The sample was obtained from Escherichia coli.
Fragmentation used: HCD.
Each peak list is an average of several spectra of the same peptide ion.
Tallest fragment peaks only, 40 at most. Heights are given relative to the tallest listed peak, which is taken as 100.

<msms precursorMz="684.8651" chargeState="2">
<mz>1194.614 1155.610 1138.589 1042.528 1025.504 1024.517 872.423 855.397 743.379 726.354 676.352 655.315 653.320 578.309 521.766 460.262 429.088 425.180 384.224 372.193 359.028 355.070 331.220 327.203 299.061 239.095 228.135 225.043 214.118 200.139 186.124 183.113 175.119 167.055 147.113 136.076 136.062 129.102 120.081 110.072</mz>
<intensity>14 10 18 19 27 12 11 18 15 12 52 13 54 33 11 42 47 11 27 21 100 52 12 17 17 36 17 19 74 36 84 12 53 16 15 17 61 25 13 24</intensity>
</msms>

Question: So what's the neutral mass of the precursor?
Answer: That works out to 1367.716 Da: (m/z − 1.00728) × 2.

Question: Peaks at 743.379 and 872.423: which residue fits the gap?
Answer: That is a gap of 129.044, so it matches glutamate (E) (residue mass 129.043).

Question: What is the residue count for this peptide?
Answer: A total of 12 residues.

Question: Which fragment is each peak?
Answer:
mz,ion
175.119,y1
460.262,y3
743.379,y6
372.193,y6^2
872.423,y7
1042.528,y9
521.766,y9^2
1155.610,y10
578.309,y10^2
214.118,b2
327.203,b3
384.224,b4
1194.614,b11
655.315,y5-NH3
726.354,y6-NH3
855.397,y7-NH3
1024.517,y9-H2O
1025.504,y9-NH3
1138.589,y10-NH3
186.124,a2
676.352,precursor-NH3^2

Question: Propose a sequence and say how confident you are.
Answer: NVLGIEAPDRER
Confidence: very high